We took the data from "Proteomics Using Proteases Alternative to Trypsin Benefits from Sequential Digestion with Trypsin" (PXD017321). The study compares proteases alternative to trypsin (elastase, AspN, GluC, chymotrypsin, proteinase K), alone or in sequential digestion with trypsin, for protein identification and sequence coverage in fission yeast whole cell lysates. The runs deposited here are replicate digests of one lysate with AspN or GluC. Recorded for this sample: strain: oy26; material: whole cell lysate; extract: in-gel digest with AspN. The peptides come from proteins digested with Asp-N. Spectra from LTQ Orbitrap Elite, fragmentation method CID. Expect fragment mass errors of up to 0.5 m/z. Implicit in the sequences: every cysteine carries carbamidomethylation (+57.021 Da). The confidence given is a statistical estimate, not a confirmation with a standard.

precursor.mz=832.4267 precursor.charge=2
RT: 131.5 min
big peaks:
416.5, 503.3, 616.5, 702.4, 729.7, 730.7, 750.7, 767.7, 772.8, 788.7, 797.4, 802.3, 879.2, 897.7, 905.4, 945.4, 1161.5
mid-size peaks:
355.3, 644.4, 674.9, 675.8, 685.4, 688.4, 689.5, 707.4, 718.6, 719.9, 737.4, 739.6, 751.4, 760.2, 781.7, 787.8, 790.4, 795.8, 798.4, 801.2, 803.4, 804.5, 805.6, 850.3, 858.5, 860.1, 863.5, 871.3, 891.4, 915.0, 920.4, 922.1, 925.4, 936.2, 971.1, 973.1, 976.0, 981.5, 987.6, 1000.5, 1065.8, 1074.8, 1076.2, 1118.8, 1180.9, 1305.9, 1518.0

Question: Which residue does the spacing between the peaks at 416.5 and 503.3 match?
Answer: The separation is 86.8, consistent with serine (S) at residue mass 87.0.

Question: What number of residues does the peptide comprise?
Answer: Peptide length = 15 residues.

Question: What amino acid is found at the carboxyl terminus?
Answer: Lysine, symbol K.

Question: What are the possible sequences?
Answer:
  DLMDTTEELLSGLVK, probability 99%

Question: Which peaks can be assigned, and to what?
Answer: 416.5: y4, 503.3: y5 +S, 616.5: y6 +L, 729.7: y7 +L, 858.5: y8 +E, 987.6: y9 +E, 718.6: y13 2+, 1161.5: b10, 1305.9: b12 +SG, 1518.0: b14 +LV